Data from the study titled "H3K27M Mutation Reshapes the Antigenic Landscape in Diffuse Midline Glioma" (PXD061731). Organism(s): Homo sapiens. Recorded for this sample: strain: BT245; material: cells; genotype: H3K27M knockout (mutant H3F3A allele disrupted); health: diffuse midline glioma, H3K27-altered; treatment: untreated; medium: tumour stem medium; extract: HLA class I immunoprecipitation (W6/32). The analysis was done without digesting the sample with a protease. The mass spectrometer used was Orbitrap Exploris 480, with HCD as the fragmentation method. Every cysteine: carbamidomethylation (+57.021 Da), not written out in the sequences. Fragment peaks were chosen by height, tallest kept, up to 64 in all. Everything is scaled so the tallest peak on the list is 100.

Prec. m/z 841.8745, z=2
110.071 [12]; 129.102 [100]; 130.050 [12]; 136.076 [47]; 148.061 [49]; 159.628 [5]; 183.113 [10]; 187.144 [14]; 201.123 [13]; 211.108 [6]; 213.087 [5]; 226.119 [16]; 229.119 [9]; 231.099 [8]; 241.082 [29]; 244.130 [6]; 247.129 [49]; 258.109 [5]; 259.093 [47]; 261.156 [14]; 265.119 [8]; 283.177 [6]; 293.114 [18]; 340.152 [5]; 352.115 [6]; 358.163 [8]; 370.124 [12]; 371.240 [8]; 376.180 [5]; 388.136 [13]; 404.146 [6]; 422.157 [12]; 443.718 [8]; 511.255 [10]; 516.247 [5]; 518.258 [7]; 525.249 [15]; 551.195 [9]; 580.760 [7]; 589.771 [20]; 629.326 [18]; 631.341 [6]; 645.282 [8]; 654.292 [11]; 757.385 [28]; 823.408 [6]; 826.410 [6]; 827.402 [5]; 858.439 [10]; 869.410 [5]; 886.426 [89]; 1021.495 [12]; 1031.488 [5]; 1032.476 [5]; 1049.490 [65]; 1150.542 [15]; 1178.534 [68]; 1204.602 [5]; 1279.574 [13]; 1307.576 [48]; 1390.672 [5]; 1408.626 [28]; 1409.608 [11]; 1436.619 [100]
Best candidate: TIREEQEYEEEVE 0.99
Elemental formula: C70H107N17O31; Calculated mass: 1681.7319 Da; Share of listed intensity explained: 76%; Bond coverage: 9 of 12; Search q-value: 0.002; Source protein: Band 4.1-like protein 2 (EPB41L2, O43491); Measured neutral mass: 1681.734 Da
Labelled peaks:
110.071 [12] unassigned; 129.102 [100] unassigned; 130.050 [12] y1-18; 136.076 [47] imm Y; 148.061 [49] y1; 159.628 [5] unassigned; 183.113 [10] unassigned; 187.144 [14] a2; 201.123 [13] unassigned; 211.108 [6] unassigned; 213.087 [5] unassigned; 226.119 [16] unassigned; 229.119 [9] y2-18; 231.099 [8] internal-EE-28; 241.082 [29] internal-EE-18; 244.130 [6] unassigned; 247.129 [49] y2; 258.109 [5] internal-EQ; 259.093 [47] internal-EE; 261.156 [14] unassigned; 265.119 [8] internal-EY-28; 283.177 [6] unassigned; 293.114 [18] internal-EY; 340.152 [5] unassigned; 352.115 [6] unassigned; 358.163 [8] y3-18; 370.124 [12] internal-EEE-18; 371.240 [8] b3; 376.180 [5] unassigned; 388.136 [13] internal-EEE; 404.146 [6] internal-EYE-18; 422.157 [12] internal-EYE; 443.718 [8] b7^2; 511.255 [10] unassigned; 516.247 [5] b8-18^2; 518.258 [7] unassigned; 525.249 [15] b8^2; 551.195 [9] internal-EYEE; 580.760 [7] b9-18^2; 589.771 [20] b9^2; 629.326 [18] b5; 631.341 [6] unassigned; 645.282 [8] b10-18^2; 654.292 [11] b10^2; 757.385 [28] b6; 823.408 [6] unassigned; 826.410 [6] unassigned; 827.402 [5] unassigned; 858.439 [10] unassigned; 869.410 [5] unassigned; 886.426 [89] b7; 1021.495 [12] a8; 1031.488 [5] b8-18; 1032.476 [5] unassigned; 1049.490 [65] b8; 1150.542 [15] a9; 1178.534 [68] b9; 1204.602 [5] unassigned; 1279.574 [13] a10; 1307.576 [48] b10; 1390.672 [5] unassigned; 1408.626 [28] a11; 1409.608 [11] unassigned; 1436.619 [100] b11